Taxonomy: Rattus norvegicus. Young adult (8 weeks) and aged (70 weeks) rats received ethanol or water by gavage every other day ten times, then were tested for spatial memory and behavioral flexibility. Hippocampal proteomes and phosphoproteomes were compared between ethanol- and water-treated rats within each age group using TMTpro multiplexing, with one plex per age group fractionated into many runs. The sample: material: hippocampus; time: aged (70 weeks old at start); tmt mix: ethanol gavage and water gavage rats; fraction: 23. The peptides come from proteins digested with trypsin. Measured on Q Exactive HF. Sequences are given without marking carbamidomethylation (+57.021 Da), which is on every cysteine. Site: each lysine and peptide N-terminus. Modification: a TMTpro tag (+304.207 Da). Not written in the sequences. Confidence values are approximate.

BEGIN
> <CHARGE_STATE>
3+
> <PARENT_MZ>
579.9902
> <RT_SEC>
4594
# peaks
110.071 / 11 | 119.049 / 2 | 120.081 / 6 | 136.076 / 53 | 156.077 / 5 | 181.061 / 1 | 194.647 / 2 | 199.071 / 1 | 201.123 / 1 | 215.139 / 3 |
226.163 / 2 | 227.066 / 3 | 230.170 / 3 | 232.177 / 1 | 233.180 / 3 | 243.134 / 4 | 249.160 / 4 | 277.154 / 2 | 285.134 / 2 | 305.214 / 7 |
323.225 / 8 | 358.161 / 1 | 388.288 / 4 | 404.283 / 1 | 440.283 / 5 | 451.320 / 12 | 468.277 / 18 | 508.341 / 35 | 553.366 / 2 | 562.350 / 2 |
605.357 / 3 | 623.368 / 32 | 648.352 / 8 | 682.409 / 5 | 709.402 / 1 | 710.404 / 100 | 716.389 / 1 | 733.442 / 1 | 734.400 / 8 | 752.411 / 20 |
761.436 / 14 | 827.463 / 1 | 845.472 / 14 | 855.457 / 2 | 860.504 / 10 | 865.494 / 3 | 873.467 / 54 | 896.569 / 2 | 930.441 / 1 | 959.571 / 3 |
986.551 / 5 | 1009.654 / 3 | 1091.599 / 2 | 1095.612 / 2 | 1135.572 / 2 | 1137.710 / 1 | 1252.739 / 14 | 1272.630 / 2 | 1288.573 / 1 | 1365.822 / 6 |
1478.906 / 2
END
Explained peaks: imm Y = 136.076, internal-LE-CO = 215.139, y1++ = 226.163, internal-LE = 243.134, internal-YL-CO = 249.160, internal-YL = 277.154, cleaved tag = 305.214, internal-LED = 358.161, a1 = 440.283, y1 = 451.320, b1 = 468.277, y2 = 508.341, a2 = 553.366, y3-H2O = 605.357, y3 = 623.368, a3 = 682.409, b3 = 710.404, y4-H2O = 734.400, y4 = 752.411, a4 = 845.472, b4-H2O = 855.457, y5 = 865.494, b4 = 873.467, b5 = 986.551
Match: YLEYLEDGK
Certainty: 99%
Modified residues: only the fixed ones
Calculated mass: 1736.9482 Da
Matched intensity: 75%
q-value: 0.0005
Measured neutral mass: 1736.949 Da
Stretches of unproven order: L2-E3